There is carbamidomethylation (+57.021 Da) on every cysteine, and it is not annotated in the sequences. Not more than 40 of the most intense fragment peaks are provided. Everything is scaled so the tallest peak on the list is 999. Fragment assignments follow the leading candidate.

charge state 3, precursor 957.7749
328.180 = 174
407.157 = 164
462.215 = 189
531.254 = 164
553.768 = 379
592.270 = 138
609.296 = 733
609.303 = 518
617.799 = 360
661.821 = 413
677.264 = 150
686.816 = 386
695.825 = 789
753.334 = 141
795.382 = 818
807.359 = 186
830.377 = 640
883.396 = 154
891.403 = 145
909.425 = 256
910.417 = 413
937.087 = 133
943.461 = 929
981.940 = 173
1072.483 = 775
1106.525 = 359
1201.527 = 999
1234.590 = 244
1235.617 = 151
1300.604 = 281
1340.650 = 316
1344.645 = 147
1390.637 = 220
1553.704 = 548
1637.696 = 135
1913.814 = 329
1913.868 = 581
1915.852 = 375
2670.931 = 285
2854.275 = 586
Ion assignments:
407.157  internal-EYN
592.270  y(5)-NH3
609.296  y(5)
795.382  y(6)
830.377  b(7)
883.396  y(14)++
891.403  y(7)-H2O
909.425  y(7)
943.461  b(8)
1072.483  y(8)
1106.525  b(9)
1201.527  y(9)
1234.590  b(10)
1300.604  y(10)
1390.637  b(12)-H2O
1553.704  b(13)-H2O
1637.696  y(13)
Best hit: LPNNNYNLYQSSYVEYNWSNNFK
Assignment confidence: good
Elemental formula: C131H179N33O41
Bonds covered: 10 of 22
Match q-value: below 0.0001
Neutral mass: 2870.303 Da
Residues whose order the peaks leave open: L1-N7, S11-Y13, S19-K23

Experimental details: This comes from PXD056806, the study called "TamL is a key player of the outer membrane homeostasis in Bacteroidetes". Sampled organism(s): Flavobacterium johnsoniae. Sample details: medium: CYE medium. Digested with trypsin. Instrument: timsTOF Pro.